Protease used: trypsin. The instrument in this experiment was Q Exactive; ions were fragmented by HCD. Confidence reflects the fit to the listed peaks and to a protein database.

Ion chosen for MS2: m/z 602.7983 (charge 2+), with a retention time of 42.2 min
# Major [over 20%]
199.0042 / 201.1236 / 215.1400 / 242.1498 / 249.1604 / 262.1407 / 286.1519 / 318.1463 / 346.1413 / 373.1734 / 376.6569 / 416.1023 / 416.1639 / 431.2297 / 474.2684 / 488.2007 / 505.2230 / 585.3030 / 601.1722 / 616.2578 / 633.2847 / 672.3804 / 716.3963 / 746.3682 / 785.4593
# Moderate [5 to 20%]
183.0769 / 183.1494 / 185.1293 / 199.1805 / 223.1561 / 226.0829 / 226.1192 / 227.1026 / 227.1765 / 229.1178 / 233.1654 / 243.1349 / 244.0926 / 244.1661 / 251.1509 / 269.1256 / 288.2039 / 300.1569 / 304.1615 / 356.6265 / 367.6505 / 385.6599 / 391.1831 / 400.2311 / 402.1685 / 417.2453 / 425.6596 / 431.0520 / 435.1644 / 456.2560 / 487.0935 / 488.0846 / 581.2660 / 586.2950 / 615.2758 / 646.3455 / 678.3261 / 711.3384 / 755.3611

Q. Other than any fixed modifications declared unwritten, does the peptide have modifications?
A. Yes: cyclisation to pyroglutamate on the N-terminus.

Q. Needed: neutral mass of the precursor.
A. Take the m/z, subtract 1.00728, multiply what remains by 2, and you get 1203.582 Da.

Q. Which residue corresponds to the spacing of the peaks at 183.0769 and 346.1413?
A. The interval measures 163.0644 and matches tyrosine (Y), residue mass 163.0633.

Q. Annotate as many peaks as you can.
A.
| m/z | ion |
|---|---|
| 746.3682 | y6 |
| 505.2230 | y4 |
| 616.2578 | y5-NH3 |
| 262.1407 | y2 |
| 633.2847 | y5 |
| 488.2007 | y4-NH3 |
| 318.1463 | a3 |
| 373.1734 | y3-H2O |
| 346.1413 | b3 |
| 615.2758 | y5-H2O |
| 183.0769 | b2 |
| 391.1831 | y3 |

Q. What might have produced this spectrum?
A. [Gln->pyro-Glu]-QAYILQNEDK
Match probability: 99%

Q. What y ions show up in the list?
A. y2, y3, y4, y5 and y6.

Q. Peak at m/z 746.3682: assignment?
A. The peak at m/z 746.3682 is the ion y6, which here means the last 6 residues (LQNEDK), charge 1+.

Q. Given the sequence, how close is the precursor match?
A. Compared with the calculated m/z (602.7959), the error amounts to +4.0 ppm.

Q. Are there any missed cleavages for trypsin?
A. No.